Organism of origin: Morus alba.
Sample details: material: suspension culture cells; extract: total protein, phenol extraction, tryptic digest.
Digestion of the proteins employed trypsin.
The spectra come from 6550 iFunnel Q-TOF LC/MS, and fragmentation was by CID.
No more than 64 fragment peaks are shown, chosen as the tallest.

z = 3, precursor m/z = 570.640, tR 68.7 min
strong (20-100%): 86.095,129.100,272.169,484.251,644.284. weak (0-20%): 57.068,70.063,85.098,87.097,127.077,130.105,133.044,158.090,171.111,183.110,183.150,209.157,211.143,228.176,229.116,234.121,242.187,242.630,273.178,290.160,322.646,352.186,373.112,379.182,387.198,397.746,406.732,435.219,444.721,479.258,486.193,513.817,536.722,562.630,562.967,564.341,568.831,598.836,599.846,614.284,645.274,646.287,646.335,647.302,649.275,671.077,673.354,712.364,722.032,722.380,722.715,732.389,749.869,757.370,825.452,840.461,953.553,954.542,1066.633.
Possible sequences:
  IKPLC[+57.0215]DLLIC[+57.0215]PDPR 70%
  IKPLC[+57.0215]DLLLC[+57.0215]PDPR 25%
I/L variants: identical fragment masses.
Observed mass: 1708.898 Da
Fragment annotation, assuming the first: y2 +PR at 272.169, y3 +D at 387.198, y4 +P at 484.251, y4^2 at 242.630, y5 +C[+57.0215] at 644.284, y5^2 at 322.646, y6 +I at 757.370, y6^2 at 379.182, b2 +IK at 242.187, b7 at 840.461, b8 +L at 953.553, b9 +I at 1066.633, y1-17 at 158.090, internal-PL-28 at 183.150, internal-PL at 211.143, imm. P at 70.063, imm. L/I at 86.095, imm. C(cam) at 133.044, imm. L/I iso1 at 87.097